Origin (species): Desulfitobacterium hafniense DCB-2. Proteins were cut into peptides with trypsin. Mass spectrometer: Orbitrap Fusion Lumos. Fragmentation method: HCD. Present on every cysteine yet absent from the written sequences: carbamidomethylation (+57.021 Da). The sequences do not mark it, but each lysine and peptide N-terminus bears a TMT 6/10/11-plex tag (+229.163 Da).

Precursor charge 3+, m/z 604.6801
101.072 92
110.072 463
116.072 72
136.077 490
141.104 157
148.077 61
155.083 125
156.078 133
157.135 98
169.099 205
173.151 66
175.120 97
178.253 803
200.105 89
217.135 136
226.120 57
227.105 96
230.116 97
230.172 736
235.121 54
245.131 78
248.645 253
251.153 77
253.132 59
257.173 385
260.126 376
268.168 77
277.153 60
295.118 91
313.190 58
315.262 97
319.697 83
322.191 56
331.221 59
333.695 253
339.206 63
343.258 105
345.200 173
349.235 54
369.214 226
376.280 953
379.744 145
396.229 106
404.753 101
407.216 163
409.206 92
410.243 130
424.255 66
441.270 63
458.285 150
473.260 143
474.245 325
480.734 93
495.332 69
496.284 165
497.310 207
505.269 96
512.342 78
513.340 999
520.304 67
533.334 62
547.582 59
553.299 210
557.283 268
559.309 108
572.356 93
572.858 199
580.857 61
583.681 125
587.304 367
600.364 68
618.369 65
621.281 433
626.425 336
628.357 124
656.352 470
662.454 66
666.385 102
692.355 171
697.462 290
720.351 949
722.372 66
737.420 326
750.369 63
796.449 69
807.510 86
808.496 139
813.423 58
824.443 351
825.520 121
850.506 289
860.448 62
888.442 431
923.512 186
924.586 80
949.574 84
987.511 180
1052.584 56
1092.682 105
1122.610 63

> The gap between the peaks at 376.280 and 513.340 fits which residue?
Measured gap 137.060 versus residue mass 137.059: a match to histidine (H).

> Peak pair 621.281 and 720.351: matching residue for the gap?
Here the gap is 99.070, a match for valine (V) with its residue mass of 99.068.

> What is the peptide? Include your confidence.
1) EDM[+15.9949]VPAVQALHK	98%

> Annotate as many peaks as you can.
101.07 = imm(Q); 110.07 = imm(H); 230.17 = cleaved tag; 257.17 = y2(2+); 268.17 = int. VPA; 313.19 = int. QAL; 322.19 = int. ALH; 331.22 = a1; 349.24 = y4(2+); 376.28 = y1; 396.23 = int. PAVQ; 404.75 = y5-NH3(2+); 474.25 = b2; 495.33 = y2-H2O; 513.34 = y2; 557.28 = b3-CH4SO; 621.28 = b3; 626.43 = y3; 656.35 = b4-CH4SO; 692.36 = a4; 697.46 = y4; 720.35 = b4; 808.50 = y5-NH3; 824.44 = b6-CH4SO; 825.52 = y5; 860.45 = a6; 888.44 = b6; 923.51 = b7-CH4SO; 924.59 = y6; 987.51 = b7; 1092.68 = y8; 1122.61 = b9-CH4SO

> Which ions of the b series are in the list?
b2, b3, b4, b6 and b7.

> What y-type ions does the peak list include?
y1, y2, y3, y4, y5, y6 and y8.